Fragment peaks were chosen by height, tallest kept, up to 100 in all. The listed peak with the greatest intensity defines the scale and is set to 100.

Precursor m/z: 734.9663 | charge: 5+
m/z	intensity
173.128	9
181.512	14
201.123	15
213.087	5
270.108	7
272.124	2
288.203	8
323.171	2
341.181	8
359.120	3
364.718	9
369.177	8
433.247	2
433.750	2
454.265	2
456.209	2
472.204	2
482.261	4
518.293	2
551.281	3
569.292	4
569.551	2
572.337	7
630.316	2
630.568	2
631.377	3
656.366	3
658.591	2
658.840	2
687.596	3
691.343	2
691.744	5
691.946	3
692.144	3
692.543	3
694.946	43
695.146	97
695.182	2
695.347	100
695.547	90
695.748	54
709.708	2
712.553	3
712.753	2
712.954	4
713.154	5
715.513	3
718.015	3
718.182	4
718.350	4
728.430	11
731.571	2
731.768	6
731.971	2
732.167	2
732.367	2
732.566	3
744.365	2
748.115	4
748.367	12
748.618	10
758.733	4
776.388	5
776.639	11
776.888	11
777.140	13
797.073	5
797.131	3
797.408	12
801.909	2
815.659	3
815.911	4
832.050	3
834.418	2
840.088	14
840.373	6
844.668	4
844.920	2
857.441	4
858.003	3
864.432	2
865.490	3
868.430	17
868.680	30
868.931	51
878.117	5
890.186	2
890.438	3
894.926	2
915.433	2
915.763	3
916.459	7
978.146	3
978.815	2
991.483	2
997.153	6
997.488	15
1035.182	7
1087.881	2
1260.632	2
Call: LSPDGVLGGEDIEDFC(cam)HDLREPQLLHPLTELR
Probability: 90%
Chemical formula: C160H252N44O53S | Error: -4.0 ppm | Cleavages seen: 15 of 31 | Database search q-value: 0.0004 | From protein: Uncharacterized protein (CHLRE_11g467747v5, A0A2K3D7Y4) | Position in protein: 619-650 | Organism: Chlamydomonas reinhardtii | Residues whose order the peaks leave open: L1-S2, P3-V6, G9-I12, H17-D18, L19-L25, T29-E30, L31-R32
Ions assigned: 695.347 (y30^5+ 2nd isotope), 695.146 (y30^5+ isotope), 695.547 (y30^5+ 3rd isotope), 694.946 (y30^5+), 997.488 (y25^3+ isotope), 201.123 (b2), 840.088 (y20^3+), 797.408 (y19^3+ isotope), 728.430 (y6), 364.718 (y6^2+), 173.128 (a2), 288.203 (y2), 572.337 (y14^3+), 997.153 (y25^3+), 797.073 (y19^3+), 569.292 (b6), 758.733 (y18^3+), 656.366 (y16^3+), 858.003 (y14^2+), 978.146 (y24^3+), 865.490 (y7), 631.377 (y5), 551.281 (b6-H2O), 518.293 (y4), 709.708 (y17^3+), 433.750 (y7^2+ isotope), 433.247 (y7^2+)

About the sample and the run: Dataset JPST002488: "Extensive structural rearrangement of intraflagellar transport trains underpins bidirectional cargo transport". Sampled organism(s): Chlamydomonas reinhardtii. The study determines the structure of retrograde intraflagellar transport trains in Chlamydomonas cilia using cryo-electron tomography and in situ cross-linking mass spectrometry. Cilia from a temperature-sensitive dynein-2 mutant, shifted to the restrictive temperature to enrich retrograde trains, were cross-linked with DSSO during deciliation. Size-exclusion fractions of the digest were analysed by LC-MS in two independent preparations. Sample details: strain: CC-4422 (dhc1b-3, mt+); genotype: dhc1b-3 temperature-sensitive dynein-2 heavy chain mutant; material: cilia; treatment: 34 °C for 10 hours, in situ DSSO cross-linking; medium: Tris-acetate-phosphate (TAP); extract: DSSO cross-linked peptides, size exclusion chromatography fraction; fraction: SEC A4. Digestion of the proteins employed trypsin. Run on Orbitrap Eclipse.